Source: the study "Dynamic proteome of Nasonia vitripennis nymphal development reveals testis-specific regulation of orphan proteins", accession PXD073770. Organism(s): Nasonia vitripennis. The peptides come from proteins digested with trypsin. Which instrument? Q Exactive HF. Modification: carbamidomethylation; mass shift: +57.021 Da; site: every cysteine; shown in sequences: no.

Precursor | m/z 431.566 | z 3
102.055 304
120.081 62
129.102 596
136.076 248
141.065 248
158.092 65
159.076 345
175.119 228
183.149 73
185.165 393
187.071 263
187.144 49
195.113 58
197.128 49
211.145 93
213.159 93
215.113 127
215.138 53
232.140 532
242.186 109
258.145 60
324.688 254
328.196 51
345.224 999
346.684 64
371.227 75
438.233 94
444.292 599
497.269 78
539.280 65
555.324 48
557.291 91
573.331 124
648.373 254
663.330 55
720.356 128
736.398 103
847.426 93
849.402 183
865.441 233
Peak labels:
* 175.119 = y1 +R
* 232.140 = y2 +G
* 345.224 = y3 +I
* 444.292 = y4 +V
* 573.331 = y5 +E
* 736.398 = y6 +Y
* 865.441 = y7 +E
* 497.269 = y8++ +K
* 187.071 = b2 +GE
* 557.291 = b5 +LKE
* 720.356 = b6 +Y
* 849.402 = b7 +E
* 158.092 = y1-NH3
* 215.113 = y2-NH3
* 328.196 = y3-NH3
* 555.324 = y5-H2O
* 847.426 = y7-H2O
* 539.280 = b5-H2O
* 159.076 = a2
* 185.165 = int. VI-CO
* 213.159 = int. VI
* 242.186 = int. LK
* 258.145 = int. KE
* 371.227 = int. ELK
* 102.055 = E immonium
* 136.076 = Y immonium
Peptide call: GELKEYEVIGR
Confidence: firm
Modified residues: none | Matched intensity: 74% | Cleavages seen: 9 of 10 | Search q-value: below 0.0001 | Precursor neutral mass: 1291.676 Da | Stretches of unproven order: G1-E2